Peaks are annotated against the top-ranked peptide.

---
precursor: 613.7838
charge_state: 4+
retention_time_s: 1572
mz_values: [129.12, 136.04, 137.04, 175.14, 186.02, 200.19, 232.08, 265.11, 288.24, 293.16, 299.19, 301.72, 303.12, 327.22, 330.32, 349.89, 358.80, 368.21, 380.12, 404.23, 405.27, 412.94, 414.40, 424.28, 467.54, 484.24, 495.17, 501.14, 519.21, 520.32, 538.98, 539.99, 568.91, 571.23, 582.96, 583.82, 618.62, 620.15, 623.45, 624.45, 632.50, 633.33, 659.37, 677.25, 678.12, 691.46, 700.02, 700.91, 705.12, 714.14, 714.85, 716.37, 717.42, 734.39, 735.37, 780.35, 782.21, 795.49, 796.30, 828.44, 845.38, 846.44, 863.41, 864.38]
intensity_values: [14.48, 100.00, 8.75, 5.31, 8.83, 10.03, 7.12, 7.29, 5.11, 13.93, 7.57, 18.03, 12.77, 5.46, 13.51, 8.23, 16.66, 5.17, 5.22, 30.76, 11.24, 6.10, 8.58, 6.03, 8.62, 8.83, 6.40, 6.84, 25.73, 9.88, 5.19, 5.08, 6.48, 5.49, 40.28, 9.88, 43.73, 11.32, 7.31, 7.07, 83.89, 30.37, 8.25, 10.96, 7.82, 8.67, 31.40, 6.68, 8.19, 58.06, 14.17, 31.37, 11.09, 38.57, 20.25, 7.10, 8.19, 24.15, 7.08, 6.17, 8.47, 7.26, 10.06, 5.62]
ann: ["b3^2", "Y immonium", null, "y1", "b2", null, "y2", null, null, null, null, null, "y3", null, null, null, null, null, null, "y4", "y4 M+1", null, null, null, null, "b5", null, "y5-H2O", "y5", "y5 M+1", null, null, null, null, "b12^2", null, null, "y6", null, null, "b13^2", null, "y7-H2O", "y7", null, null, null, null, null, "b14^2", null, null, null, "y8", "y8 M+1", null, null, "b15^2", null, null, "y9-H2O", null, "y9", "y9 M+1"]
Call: GKAQVGEDAHGNVYYEGGTDTAGR, 0.99
Calculated monoisotopic mass: 2451.1051 Da; Bond coverage: 15 of 23; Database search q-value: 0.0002; Residues the ladder does not order: G1-K2, Q4-V5, G6-N12

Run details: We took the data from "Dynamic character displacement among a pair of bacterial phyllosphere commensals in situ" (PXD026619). Organisms in this study: Rhizobium sp. Leaf68 and Sphingomonas sp. Leaf257. Digestion was done with trypsin. Fragmentation was carried out by HCD, with Orbitrap Fusion as the instrument. Fragment masses are of low resolution, good to about 0.5 m/z.